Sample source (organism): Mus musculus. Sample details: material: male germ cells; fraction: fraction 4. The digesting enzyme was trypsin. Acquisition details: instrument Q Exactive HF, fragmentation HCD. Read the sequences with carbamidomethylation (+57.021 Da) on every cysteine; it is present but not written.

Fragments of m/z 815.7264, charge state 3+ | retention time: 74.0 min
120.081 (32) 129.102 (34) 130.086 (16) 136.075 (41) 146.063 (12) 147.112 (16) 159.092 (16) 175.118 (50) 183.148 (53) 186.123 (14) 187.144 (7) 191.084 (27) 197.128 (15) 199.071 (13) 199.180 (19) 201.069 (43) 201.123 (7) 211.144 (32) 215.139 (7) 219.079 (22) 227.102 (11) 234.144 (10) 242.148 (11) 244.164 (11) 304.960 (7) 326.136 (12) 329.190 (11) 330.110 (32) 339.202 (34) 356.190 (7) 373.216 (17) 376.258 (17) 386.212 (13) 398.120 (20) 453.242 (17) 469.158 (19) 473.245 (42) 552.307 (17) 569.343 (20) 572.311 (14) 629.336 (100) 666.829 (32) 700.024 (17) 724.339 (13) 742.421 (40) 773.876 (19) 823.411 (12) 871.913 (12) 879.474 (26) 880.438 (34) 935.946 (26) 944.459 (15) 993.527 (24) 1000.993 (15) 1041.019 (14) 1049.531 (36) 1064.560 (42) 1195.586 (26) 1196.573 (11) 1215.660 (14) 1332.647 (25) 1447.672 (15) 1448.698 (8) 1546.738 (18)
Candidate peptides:
1. MSEPLQNVVDHMANHLGVSPNR (99%)
Formula: C102H165N33O33S2 | Calculated mass: 2444.1689 Da | Cleavages seen: 19 of 21 | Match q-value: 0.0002 | Protein match: NFATC2-interacting protein (Nfatc2ip, O09130) | Residues: 275-296 | Taxon: Mus musculus | Order taken from the database: M1-S2, P20-N21
Peaks accounted for: [(175.12, "y(1)+"), (183.15, "internal PL-CO"), (191.08, "a(2)+"), (201.07, "b(2)-H2O+"), (211.14, "internal PL"), (219.08, "b(2)+"), (227.10, "internal EP"), (242.15, "internal LQ"), (330.11, "b(3)-H2O+"), (339.20, "internal PLQ"), (356.19, "internal LQN"), (386.21, "y(3)+"), (453.24, "internal PLQN"), (473.25, "y(4)+"), (552.31, "internal PLQNV"), (572.31, "y(5)+"), (629.34, "y(6)+"), (666.83, "y(12)++"), (700.02, "y(19)+++"), (724.34, "y(13)++"), (742.42, "y(7)+"), (773.88, "y(14)++"), (823.41, "y(15)++"), (871.91, "y(16)-NH3++"), (879.47, "y(8)+"), (880.44, "y(16)++"), (935.95, "y(17)-NH3++"), (944.46, "y(17)++"), (993.53, "y(9)+"), (1000.99, "y(18)++"), (1041.02, "y(19)-NH3++"), (1049.53, "y(19)++"), (1064.56, "y(10)+"), (1195.59, "y(11)+"), (1332.65, "y(12)+"), (1447.67, "y(13)+"), (1546.74, "y(14)+")]